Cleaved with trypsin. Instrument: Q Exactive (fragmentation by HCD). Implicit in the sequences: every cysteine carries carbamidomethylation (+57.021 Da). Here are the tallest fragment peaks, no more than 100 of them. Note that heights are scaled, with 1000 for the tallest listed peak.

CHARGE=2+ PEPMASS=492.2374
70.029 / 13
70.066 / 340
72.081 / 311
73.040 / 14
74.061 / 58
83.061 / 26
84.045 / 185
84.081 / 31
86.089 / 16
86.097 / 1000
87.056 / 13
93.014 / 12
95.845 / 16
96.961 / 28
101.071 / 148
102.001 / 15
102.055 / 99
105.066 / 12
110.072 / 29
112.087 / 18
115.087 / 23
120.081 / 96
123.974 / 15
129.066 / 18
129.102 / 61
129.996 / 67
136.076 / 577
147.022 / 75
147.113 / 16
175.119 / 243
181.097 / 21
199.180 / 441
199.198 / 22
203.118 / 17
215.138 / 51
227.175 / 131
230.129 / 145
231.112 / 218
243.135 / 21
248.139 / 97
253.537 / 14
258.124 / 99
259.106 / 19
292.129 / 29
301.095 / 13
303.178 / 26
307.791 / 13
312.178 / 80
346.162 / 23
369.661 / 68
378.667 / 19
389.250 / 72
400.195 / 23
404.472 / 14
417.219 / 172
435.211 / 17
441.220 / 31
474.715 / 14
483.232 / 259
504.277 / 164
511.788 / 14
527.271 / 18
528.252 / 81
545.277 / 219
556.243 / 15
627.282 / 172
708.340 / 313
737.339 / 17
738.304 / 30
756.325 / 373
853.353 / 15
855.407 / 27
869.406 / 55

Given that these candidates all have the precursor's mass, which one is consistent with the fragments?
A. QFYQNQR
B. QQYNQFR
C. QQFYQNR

(A)
The counts of b and y ions that match are 6 for A, 2 for B and 3 for C.

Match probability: 99%
Fragment annotation:
84.045 → imm(Q-NH3)
87.056 → imm(N)
101.071 → a1
112.087 → imm(R-NH3)
120.081 → imm(F)
136.076 → imm(Y)
175.119 → y1
248.139 → a2
258.124 → b2-H2O
259.106 → b2-NH3
303.178 → y2
346.162 → y5-NH3^2
400.195 → y3-NH3
417.219 → y3
483.232 → precursor-H2O^2
528.252 → y4-NH3
545.277 → y4
708.340 → y5
855.407 → y6